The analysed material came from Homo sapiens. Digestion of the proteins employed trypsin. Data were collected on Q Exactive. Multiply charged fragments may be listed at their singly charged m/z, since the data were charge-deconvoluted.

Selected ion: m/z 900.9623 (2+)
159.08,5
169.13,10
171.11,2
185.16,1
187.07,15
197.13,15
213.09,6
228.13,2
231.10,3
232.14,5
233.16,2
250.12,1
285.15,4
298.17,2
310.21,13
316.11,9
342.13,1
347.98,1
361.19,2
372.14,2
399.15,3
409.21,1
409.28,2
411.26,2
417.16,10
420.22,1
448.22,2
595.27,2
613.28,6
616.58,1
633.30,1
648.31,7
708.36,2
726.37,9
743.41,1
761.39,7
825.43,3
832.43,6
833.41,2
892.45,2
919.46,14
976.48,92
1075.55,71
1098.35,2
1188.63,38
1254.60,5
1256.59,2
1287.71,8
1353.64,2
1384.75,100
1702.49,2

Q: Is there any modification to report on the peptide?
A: None.

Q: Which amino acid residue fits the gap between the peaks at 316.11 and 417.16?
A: That is a gap of 101.05, so it matches threonine (T) (residue mass 101.05).

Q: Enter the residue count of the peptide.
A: It contains 18 residues.

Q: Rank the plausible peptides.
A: GEETPVIVGSALCALEGR (firm, 99%)

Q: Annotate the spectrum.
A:
m/z 159.08: a2
m/z 169.13: internal PV-CO
m/z 187.07: b2
m/z 197.13: internal PV
m/z 213.09: internal ET-H2O
m/z 231.10: internal ET
m/z 232.14: y2
m/z 298.17: internal TPV
m/z 310.21: internal PVI
m/z 316.11: b3
m/z 399.15: b4-H2O
m/z 409.28: internal PVIV
m/z 411.26: internal TPVI
m/z 417.16: b4
m/z 595.27: b6-H2O
m/z 613.28: b6
m/z 648.31: y6
m/z 708.36: b7-H2O
m/z 726.37: b7
m/z 743.41: y15++
m/z 761.39: y7
m/z 825.43: b8
m/z 832.43: y8
m/z 892.45: parent-NH3++
m/z 919.46: y9
m/z 976.48: y10
m/z 1075.55: y11
m/z 1188.63: y12
m/z 1287.71: y13
m/z 1384.75: y14

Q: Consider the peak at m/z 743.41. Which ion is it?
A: m/z 743.41, ion y15++, the last 15 residues (TPVIVGSALCALEGR), charge 2+.

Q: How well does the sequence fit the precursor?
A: Referenced to the computed m/z of 900.9617, the error is +0.7 ppm.

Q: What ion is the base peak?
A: m/z 1384.75: y14, the last 14 residues (PVIVGSALCALEGR), charge 1+.